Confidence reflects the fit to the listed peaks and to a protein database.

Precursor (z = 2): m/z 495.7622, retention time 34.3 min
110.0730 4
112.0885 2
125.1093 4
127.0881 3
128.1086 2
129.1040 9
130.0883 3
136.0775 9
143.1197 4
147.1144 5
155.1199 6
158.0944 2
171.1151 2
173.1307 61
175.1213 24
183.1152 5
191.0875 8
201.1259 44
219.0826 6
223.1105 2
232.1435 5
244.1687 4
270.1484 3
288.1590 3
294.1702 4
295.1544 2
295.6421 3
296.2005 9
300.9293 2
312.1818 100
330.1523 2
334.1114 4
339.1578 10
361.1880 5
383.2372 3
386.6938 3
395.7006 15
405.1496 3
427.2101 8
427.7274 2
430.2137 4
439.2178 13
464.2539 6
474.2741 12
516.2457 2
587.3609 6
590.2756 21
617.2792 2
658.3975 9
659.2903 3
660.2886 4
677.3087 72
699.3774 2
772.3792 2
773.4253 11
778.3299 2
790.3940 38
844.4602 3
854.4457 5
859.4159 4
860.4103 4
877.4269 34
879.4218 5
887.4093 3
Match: LSLSYDHR
Conf.: 99%
Runners-up: -
PTMs: none
Monoisotopic mass: 989.4930 Da
Precursor mass error: +16.9 ppm
Explained intensity: 77%
Bond coverage: 7 of 7
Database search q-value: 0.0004
Fragment ions:
110.0730 imm H
112.0885 imm R-NH3
136.0775 imm Y
158.0944 y1-NH3
173.1307 a2
175.1213 y1
183.1152 b2-H2O
201.1259 b2
270.1484 internal SLS-H2O
288.1590 internal SLS
294.1702 y2-H2O
295.1544 y2-NH3
295.6421 y4²⁺
296.2005 b3-H2O
312.1818 y2
330.1523 y5-H2O²⁺
339.1578 y5²⁺
383.2372 b4-H2O
386.6938 y6-H2O²⁺
395.7006 y6²⁺
427.2101 y3
430.2137 y7-H2O²⁺
439.2178 y7²⁺
590.2756 y4
660.2886 y5-NH3
677.3087 y5
772.3792 y6-H2O
790.3940 y6
859.4159 y7-H2O
877.4269 y7
Probable co-eluting peptide: M(ox)ADAIIEGR, charge 2, m/z 496.25; its peaks: b2 219.0826, y2 232.1435, b3 334.1114, y3 361.1880, b4 405.1496, y4 474.2741, y5 587.3609, y6 658.3975, y7 773.4253, y8 844.4602

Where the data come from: Experimental condition: material: bacterial cells; medium: meat simulation medium; time: exponential growth phase. The protease here was trypsin. Fragmentation: HCD; instrument: Q Exactive HF-X.